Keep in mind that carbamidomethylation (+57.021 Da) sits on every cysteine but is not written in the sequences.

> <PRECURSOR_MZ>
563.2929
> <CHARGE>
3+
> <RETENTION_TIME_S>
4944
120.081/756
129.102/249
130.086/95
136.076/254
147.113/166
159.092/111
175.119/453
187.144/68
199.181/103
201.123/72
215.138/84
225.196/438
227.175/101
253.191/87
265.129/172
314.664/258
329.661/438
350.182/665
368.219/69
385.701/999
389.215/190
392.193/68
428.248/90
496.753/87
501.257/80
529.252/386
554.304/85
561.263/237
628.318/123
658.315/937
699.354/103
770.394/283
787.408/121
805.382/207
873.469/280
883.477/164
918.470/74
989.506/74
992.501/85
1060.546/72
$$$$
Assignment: (+26)-HLDHVAALFPGDVDR
How sure: strong
Modified residues: an acetaldehyde adduct on the N-terminus | Calculated monoisotopic mass: 1686.8478 Da | Precursor error: +5.4 ppm | Explained intensity: 72% | Cleavages seen: 10 of 14 | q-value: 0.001 | Source protein: Glycogen phosphorylase, brain form (PYGB, P11216) | Species: Homo sapiens
Ion assignments:
- b7 2+, 385.701
- y6, 658.315
- imm. F, 120.081
- b6 2+, 350.182
- y1, 175.119
- y6 2+, 329.661
- b4, 529.252
- b7, 770.394
- b5 2+, 314.664
- y5, 561.263
- y7, 805.382
- y3, 389.215
- b4 2+, 265.129
- b8, 883.477
- b5, 628.318
- b6, 699.354
- a4, 501.257
- y8, 918.470
- y9, 989.506
- y10, 1060.546
- b3, 392.193

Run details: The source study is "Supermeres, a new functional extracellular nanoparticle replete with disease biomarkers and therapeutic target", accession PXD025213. The sample derives from Homo sapiens. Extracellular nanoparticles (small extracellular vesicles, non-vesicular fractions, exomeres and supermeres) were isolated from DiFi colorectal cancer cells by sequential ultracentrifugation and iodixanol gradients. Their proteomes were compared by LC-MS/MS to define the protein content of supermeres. The protease used was trypsin. The measurements used Q Exactive Plus as the mass spectrometer and HCD for fragmentation.